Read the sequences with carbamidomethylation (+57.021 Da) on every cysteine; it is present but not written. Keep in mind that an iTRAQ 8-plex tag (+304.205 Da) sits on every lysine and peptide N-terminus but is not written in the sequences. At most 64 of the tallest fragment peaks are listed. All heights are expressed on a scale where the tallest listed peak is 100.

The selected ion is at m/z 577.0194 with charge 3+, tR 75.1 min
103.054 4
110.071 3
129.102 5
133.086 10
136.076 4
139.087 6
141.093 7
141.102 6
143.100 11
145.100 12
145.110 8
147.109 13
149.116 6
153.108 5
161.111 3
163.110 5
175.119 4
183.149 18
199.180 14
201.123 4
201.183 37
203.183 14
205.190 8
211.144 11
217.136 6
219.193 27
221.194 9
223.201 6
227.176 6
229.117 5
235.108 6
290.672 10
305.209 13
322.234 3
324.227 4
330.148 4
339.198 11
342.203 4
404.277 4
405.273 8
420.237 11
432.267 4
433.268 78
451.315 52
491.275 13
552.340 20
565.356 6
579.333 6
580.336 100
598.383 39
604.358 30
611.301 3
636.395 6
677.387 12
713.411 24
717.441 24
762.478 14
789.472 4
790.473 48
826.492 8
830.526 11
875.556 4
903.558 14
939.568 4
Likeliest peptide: QFPILLDFK [99%]
Elemental formula: C70[13C]14H133N17[15N]2O19 | Theoretical neutral mass: 1728.0436 Da | Mass error: -4.1 ppm | Intensity explained: 57% | Cleavages seen: 8 of 8 | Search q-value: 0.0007 | Taxon: Homo sapiens | Neutral mass: 1728.036 Da | Stretches of unproven order: none
Fragment assignments: 183.149 int(PI-28), 199.180 int(IL-28), 201.123 int(LD-28), 211.144 int(PI), 227.176 int(IL), 229.117 int(LD), 305.209 tag ion, 324.227 int(PIL), 342.203 int(LLD), 405.273 a1, 433.268 b1, 451.315 y1, 552.340 a2, 580.336 b2, 598.383 y2, 677.387 b3, 713.411 y3, 762.478 a4, 790.473 b4, 826.492 y4, 875.556 a5, 903.558 b5, 939.568 y5
Probable co-eluting peptide: DALLLIFANK, charge 3, m/z 576.03; its peaks: 491.275 b2, 565.356 y2, 604.358 b3, 636.395 y3, 717.441 b4, 830.526 b5

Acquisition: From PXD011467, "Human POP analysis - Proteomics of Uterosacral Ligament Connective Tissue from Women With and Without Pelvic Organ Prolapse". Material from Homo sapiens was analysed. Protease: trypsin. Recorded on Q Exactive.